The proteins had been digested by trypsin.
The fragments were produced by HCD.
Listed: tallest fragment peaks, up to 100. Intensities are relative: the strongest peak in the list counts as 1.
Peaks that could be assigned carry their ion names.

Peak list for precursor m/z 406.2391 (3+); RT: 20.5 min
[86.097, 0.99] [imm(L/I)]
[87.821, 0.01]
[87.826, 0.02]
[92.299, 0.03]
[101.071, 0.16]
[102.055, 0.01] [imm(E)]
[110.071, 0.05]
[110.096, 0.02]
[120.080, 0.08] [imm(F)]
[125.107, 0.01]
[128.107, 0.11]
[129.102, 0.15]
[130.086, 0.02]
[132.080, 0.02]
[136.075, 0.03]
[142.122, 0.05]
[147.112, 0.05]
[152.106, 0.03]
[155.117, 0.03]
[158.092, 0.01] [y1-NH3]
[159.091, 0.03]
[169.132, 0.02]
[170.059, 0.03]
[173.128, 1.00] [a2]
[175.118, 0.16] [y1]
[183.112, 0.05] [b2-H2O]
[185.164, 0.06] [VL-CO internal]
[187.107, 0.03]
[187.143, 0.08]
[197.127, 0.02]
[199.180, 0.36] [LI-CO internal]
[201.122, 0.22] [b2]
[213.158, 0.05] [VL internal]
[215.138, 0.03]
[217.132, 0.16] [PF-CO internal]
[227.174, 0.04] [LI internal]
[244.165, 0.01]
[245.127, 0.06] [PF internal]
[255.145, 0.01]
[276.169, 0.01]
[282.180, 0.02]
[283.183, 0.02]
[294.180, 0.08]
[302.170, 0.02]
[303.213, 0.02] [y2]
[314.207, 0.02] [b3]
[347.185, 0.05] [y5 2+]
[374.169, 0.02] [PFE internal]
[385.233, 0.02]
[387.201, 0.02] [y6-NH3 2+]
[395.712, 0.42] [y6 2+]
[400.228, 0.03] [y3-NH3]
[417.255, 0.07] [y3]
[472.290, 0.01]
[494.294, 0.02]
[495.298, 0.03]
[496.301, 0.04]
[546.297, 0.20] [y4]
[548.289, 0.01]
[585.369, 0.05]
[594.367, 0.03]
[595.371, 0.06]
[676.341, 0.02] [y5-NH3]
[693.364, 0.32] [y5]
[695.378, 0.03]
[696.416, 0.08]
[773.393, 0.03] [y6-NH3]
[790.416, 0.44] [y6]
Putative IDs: {"TVLIPFENKR": "very strong, 99%"}
Molecular formula: C56H93N15O15 | Calculated mass: 1215.6976 Da | Observed mass: 1215.695 Da | Stretches of unproven order: T1-V2